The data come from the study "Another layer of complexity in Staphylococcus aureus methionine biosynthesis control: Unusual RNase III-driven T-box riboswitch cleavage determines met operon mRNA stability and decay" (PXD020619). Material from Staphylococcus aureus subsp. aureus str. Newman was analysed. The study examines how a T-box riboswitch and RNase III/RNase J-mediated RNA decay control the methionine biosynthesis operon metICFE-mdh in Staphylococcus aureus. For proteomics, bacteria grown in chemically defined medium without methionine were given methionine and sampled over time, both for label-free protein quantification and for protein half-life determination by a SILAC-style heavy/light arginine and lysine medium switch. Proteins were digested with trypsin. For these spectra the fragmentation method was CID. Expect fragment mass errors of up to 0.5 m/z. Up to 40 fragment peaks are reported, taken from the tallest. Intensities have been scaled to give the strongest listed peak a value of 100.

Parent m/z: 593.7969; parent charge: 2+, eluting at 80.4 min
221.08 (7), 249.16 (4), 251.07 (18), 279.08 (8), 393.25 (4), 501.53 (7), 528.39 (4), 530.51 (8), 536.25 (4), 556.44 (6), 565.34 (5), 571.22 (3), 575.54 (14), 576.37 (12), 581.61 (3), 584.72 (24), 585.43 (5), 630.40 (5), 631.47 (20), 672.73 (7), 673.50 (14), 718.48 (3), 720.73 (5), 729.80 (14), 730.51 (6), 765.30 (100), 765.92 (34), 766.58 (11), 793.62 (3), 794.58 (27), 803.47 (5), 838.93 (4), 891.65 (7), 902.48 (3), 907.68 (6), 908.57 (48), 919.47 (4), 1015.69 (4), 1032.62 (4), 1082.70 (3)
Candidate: DYNYTYVIK(+8)
Match probability: 99%
Molecular formula: C50[13C]6H79N9[15N]2O17
Calculated mass: 1185.5797 Da
Cleavages seen: 6 of 8
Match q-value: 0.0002
Peaks accounted for: 251.07 (a2) | 279.08 (b2) | 393.25 (b3) | 528.39 (a4) | 530.51 (y4) | 556.44 (b4) | 584.72 (precursor-H2O++) | 631.47 (y5) | 794.58 (y6) | 803.47 (b6-NH3) | 902.48 (b7-NH3) | 908.57 (y7) | 919.47 (b7) | 1015.69 (b8-NH3) | 1032.62 (b8)